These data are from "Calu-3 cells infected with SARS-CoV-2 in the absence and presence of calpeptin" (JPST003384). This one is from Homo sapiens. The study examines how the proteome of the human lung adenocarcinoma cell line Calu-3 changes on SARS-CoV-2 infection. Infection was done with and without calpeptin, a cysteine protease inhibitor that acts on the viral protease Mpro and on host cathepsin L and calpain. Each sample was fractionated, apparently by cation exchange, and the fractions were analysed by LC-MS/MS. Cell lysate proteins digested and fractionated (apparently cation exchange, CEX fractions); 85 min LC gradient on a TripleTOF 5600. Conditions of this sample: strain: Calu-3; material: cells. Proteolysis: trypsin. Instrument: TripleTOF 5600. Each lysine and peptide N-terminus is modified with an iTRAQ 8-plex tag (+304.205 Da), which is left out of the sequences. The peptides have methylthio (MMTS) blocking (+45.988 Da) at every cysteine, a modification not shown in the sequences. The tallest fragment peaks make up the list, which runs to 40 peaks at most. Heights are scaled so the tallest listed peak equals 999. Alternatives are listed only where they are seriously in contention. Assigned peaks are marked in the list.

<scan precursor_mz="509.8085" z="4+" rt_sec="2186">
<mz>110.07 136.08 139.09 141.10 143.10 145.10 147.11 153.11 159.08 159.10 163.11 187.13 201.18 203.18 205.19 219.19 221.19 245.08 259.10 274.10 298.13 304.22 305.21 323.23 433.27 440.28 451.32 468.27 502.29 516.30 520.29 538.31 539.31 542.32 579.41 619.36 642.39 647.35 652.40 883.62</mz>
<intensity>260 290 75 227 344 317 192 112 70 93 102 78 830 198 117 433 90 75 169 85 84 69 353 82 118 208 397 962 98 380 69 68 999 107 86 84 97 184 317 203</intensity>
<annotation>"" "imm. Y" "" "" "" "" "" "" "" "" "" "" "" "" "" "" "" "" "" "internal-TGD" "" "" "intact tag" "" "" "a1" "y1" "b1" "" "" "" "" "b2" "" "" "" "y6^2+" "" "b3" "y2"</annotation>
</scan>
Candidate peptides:
1. YALTGDEVKK (99%)
Monoisotopic mass: 2035.2082 Da; Order not shown by the fragments: G5-V8